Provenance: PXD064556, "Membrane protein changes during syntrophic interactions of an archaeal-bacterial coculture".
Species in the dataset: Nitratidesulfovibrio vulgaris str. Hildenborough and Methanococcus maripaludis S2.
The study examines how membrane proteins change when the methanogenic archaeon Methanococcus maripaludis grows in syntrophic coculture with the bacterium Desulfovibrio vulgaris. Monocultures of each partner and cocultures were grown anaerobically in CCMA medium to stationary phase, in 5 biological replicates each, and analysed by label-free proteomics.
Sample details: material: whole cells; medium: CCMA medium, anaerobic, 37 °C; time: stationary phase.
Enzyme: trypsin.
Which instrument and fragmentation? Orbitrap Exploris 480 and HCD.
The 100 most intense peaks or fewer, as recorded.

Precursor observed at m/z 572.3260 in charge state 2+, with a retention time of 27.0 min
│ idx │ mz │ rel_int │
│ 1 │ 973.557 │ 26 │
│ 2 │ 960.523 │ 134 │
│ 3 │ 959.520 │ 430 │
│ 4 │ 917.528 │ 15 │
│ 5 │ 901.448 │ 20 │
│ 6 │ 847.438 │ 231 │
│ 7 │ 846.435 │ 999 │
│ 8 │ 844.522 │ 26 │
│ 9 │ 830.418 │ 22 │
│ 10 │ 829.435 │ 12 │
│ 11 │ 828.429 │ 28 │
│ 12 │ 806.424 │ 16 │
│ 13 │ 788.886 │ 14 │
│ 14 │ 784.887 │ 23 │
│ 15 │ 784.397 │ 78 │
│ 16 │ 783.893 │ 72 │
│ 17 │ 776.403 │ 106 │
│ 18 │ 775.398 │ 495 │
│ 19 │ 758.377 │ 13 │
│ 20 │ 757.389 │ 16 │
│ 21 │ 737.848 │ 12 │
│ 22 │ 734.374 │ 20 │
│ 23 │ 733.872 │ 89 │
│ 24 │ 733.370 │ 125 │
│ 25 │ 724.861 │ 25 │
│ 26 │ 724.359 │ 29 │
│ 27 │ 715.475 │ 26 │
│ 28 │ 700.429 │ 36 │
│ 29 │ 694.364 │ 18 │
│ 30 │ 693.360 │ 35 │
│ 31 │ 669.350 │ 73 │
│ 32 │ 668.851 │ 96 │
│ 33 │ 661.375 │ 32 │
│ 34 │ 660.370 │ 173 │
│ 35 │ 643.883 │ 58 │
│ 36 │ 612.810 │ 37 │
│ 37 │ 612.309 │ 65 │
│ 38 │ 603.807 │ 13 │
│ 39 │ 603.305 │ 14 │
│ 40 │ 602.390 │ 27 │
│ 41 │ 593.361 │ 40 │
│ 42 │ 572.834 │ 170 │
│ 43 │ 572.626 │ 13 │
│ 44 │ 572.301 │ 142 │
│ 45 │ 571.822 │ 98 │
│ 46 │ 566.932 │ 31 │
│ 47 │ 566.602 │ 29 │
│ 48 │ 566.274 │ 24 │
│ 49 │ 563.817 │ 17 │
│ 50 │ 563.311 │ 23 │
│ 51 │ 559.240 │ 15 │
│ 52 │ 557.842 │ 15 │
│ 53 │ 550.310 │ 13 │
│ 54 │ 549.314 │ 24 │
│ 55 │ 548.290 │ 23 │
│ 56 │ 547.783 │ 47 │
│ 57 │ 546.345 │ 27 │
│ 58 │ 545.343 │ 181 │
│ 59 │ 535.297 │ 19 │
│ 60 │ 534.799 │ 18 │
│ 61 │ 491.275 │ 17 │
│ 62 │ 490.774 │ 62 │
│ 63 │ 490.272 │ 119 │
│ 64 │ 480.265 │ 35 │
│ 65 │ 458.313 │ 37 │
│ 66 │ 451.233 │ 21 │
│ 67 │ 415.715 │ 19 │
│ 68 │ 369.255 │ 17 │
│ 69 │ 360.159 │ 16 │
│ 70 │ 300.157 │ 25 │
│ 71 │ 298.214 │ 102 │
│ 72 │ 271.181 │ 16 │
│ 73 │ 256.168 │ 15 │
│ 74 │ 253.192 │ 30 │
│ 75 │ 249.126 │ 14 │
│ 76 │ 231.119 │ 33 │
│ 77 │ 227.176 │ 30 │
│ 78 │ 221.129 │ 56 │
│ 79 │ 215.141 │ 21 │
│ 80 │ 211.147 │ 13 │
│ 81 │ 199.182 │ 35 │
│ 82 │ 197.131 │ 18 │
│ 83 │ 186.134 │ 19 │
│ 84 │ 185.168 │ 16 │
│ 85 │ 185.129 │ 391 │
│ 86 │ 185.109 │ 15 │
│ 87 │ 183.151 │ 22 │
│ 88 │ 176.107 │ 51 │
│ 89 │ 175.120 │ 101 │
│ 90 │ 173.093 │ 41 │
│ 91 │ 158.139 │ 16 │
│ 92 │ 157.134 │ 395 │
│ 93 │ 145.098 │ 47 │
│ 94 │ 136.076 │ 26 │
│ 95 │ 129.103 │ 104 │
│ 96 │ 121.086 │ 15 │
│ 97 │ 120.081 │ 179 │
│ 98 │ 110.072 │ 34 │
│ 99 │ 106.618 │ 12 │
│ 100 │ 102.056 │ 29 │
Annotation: 175.120 (y1), 458.313 (y4), 545.343 (y5), 660.370 (y6), 775.398 (y7), 846.435 (y8), 959.520 (y9), 480.265 (y9²⁺), 185.129 (b2), 298.214 (b3), 369.255 (b4), 271.181 (y2-NH3), 757.389 (y7-H2O), 758.377 (y7-NH3), 828.429 (y8-H2O), 157.134 (a2), 199.182 (internal LI-CO), 227.176 (internal LI), 300.157 (internal IAD), 158.139 (a2 isotope), 186.134 (b2 isotope), 546.345 (y5 isotope), 661.375 (y6 isotope), 776.403 (y7 isotope), 829.435 (y8-H2O isotope), 847.438 (y8 isotope), 960.523 (y9 isotope)
Possible identities:
1) ALIADDSGLIR: 99%
Elemental formula: C49H86N14O17
Error: +6.9 ppm
Explained intensity: 58%
Protein's organism: Nitratidesulfovibrio vulgaris
Observed mass: 1142.637 Da
Residues the ladder does not order: A1-L2, G8-I10